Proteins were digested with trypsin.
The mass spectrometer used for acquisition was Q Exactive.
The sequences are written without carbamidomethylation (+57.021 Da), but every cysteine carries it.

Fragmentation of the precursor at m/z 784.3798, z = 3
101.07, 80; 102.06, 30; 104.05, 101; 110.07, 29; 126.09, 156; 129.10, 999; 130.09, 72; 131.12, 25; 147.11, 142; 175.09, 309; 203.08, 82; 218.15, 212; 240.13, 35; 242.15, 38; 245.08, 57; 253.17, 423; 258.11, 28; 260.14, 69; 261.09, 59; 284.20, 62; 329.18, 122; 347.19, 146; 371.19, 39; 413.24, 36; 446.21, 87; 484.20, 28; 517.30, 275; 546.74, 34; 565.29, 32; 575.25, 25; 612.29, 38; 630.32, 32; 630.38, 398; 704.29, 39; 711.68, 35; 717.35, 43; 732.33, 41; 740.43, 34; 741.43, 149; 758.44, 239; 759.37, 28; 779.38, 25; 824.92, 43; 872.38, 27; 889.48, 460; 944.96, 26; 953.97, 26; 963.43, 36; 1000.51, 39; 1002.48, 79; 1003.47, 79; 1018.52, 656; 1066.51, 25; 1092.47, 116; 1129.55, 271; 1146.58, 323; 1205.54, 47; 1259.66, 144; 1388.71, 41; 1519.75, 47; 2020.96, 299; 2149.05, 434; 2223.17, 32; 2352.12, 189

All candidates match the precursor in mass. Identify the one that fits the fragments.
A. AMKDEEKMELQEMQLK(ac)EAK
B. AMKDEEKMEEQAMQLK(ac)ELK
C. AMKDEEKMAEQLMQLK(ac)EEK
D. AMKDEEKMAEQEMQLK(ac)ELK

AMKDEEKMELQEMQLK(ac)EAK, labeled A.

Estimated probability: 99%
Ion assignments:
* 147.11 = y1 +K
* 218.15 = y2 +A
* 347.19 = y3 +E
* 517.30 = y4 +K(ac)
* 630.38 = y5 +L
* 758.44 = y6 +Q
* 889.48 = y7 +M
* 1018.52 = y8 +E
* 1146.58 = y9 +Q
* 1259.66 = y10 +L
* 1388.71 = y11 +E
* 1519.75 = y12 +M
* 2020.96 = y16
* 2149.05 = y17 +K
* 203.08 = b2 +AM
* 446.21 = b4 +KD
* 575.25 = b5 +E
* 704.29 = b6 +E
* 963.43 = b8 +KM
* 1092.47 = b9 +E
* 546.74 = b9(2+)
* 1205.54 = b10 +L
* 129.10 = y1-H2O
* 130.09 = y1-NH3
* 329.18 = y3-H2O
* 740.43 = y6-H2O
* 1000.51 = y8-H2O
* 1129.55 = y9-NH3
* 944.96 = y15-NH3(2+)
* 1066.51 = y17-NH3(2+)
* 175.09 = a2
* 242.15 = internal LQ
* 245.08 = internal DE
* 258.11 = internal QE
* 260.14 = internal MK
* 261.09 = internal ME
* 284.20 = internal LK(ac)
* 371.19 = internal ELQ
* 413.24 = internal LK(ac)E
* 101.07 = Q immonium
* 102.06 = E immonium
* 104.05 = M immonium
* 126.09 = K(ac)-NH3 immonium